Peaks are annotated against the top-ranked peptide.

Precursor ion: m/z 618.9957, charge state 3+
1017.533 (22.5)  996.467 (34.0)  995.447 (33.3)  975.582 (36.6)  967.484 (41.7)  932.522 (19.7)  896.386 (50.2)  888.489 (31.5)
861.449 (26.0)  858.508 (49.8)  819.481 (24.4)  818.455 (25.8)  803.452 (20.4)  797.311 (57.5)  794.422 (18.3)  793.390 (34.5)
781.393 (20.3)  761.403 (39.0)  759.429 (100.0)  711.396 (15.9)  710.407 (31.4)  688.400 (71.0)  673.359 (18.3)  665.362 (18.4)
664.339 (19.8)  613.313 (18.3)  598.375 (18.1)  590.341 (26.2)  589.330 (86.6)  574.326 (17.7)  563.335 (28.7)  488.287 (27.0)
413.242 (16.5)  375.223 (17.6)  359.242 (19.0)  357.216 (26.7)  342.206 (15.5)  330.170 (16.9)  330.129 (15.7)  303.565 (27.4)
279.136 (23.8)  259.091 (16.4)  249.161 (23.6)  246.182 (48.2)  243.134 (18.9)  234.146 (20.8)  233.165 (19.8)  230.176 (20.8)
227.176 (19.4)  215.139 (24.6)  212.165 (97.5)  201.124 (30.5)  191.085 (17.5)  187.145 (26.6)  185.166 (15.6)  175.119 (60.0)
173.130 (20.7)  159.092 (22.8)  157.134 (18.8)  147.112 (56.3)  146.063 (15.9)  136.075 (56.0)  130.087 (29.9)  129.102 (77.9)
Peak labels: y1 at 175.119; a2 at 185.166; int(EEA) at 330.129; int(VTE) at 330.170; y3 at 359.242; y4 at 488.287; b6 at 563.335; y5 at 589.330; prec-NH3 3+ at 613.313; y6 at 688.400; b7 at 710.407; y7 at 759.429; y8 at 888.489; b9 at 967.484; y9 at 1017.533
Rank 1: LVHGGVFQEEAVTEALR
Chance of being right: 99%
Error: +0.9 ppm
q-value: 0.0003
From protein: 5-oxoprolinase (OPLAH, Q75WB5)
Position in protein: 886-902
Measured neutral mass: 1853.965 Da
Stretches of unproven order: L1-V6, A15-L16

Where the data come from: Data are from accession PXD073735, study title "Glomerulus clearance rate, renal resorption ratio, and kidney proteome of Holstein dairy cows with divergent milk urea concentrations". Taxon: Bos taurus. Enzyme used for proteolysis: trypsin. Mass spectrometer: Q Exactive HF.